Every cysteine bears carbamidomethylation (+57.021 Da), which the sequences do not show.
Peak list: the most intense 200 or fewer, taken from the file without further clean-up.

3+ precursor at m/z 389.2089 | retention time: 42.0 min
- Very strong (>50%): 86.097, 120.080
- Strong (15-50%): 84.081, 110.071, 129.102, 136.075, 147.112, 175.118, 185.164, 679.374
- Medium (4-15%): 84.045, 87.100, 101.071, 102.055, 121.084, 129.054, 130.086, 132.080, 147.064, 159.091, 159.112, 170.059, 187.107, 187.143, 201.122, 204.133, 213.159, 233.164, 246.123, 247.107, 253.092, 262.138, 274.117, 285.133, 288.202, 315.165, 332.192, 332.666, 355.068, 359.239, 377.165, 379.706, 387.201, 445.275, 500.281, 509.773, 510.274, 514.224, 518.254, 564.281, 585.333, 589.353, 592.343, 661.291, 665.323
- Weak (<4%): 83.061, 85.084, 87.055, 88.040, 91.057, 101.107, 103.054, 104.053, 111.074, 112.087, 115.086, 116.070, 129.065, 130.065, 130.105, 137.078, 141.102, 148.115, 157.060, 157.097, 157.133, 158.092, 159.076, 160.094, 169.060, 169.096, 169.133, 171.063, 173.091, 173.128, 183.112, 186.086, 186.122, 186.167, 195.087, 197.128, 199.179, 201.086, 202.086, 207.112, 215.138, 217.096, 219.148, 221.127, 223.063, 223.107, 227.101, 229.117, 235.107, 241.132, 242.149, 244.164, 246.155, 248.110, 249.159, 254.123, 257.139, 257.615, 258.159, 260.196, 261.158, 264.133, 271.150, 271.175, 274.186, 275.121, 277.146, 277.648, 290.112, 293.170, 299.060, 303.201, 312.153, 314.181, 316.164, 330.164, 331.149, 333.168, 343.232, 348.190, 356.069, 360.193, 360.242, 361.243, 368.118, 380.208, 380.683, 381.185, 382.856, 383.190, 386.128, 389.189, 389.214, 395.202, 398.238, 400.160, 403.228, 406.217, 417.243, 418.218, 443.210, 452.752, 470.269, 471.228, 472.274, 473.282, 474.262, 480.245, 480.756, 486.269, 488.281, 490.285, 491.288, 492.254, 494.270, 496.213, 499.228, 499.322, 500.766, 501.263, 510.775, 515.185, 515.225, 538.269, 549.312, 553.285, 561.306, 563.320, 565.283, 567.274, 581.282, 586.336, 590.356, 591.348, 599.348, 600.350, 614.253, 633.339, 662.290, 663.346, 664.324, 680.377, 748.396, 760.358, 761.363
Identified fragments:
m/z 175.118: y1
m/z 288.202: y2
m/z 359.239: y3
m/z 488.281: y4
m/z 585.333: y5
m/z 293.170: y5^2
m/z 748.396: y6
m/z 452.752: y7^2
m/z 509.773: y8^2
m/z 418.218: b3
m/z 581.282: b4
m/z 158.092: y1-17
m/z 271.175: y2-17
m/z 470.269: y4-18
m/z 500.766: y8-18^2
m/z 553.285: a4
m/z 84.045: imm E-18
m/z 86.097: imm L/I
m/z 87.055: imm N
m/z 102.055: imm E
m/z 112.087: imm R-17
m/z 120.080: imm F
m/z 136.075: imm Y
m/z 87.100: imm L/I M+1
m/z 121.084: imm F M+1
m/z 137.078: imm Y M+1
m/z 360.242: y3 M+1
m/z 501.263: y8-18^2 M+1
m/z 510.274: y8^2 M+1
m/z 510.775: y8^2 M+2
m/z 586.336: y5 M+1
Top hit: FNRYPEALR
Certainty: almost certain, 99%
Modifications: none
Formula: C53H80N16O14
Backbone bonds with an ion: 8 of 8
From protein: 26S proteasome non-ATPase regulatory subunit 2 (PSMD2, A0A671XJV0)
Protein's organism: Sparus aurata
Order taken from the database: none
Looks chimeric with: QYIVFHDDK, charge 3, m/z 388.86; its peaks: y1 147.112, y2 262.138, y3 377.165, y4 514.224, y5 661.291, y6 760.358

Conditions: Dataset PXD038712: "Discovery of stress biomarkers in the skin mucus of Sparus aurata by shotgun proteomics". Species of origin: Sparus aurata. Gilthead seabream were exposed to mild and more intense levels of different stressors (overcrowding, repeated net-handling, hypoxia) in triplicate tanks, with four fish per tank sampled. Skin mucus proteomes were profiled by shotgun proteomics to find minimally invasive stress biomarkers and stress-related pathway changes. Experimental condition: material: skin mucus; treatment: hypoxia. Cleaved with trypsin. Spectra from Q Exactive.